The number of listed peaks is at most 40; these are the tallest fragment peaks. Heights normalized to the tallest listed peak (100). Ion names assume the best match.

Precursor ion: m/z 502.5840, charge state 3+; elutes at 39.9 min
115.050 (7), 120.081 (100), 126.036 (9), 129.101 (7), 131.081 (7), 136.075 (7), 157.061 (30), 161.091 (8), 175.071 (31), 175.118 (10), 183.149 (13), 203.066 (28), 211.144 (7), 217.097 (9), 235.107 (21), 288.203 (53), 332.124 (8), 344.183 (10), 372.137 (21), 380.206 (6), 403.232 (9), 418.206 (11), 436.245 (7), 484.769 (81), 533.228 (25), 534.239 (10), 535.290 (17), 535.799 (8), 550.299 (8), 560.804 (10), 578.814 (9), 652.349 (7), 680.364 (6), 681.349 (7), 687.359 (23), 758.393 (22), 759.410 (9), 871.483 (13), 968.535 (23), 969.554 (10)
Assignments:
| m/z | ion |
|---|---|
| 175.118 | y1 +R |
| 288.203 | y2 +L |
| 403.232 | y3 +D |
| 550.299 | y4 +F |
| 687.359 | y5 +H |
| 344.183 | y5 2+ |
| 758.393 | y6 +A |
| 871.483 | y7 +L |
| 436.245 | y7 2+ |
| 968.535 | y8 +P |
| 484.769 | y8 2+ |
| 535.290 | y9 2+ +T |
| 578.814 | y10 2+ +S |
| 652.349 | y11 2+ +F |
| 203.066 | b2 +SD |
| 332.124 | b3-H2O |
| 175.071 | a2 |
| 183.149 | int. PL-CO |
| 211.144 | int. PL |
| 217.097 | int. FS-H2O |
| 235.107 | int. FS |
| 120.081 | Imm-F |
Potential peptides:
  SDFSTPLAHFDLR (very high)
Formula: C68H100N18O21
Theoretical neutral mass: 1504.7310 Da
Matched intensity: 72%
Backbone bonds with an ion: 11 of 12
From protein: Thyroglobulin (TG, P01266)
Residues: 884-896
Taxon: Homo sapiens
Measured neutral mass: 1504.730 Da

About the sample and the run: Sampled organism(s): Homo sapiens. Fragmentation was done with HCD.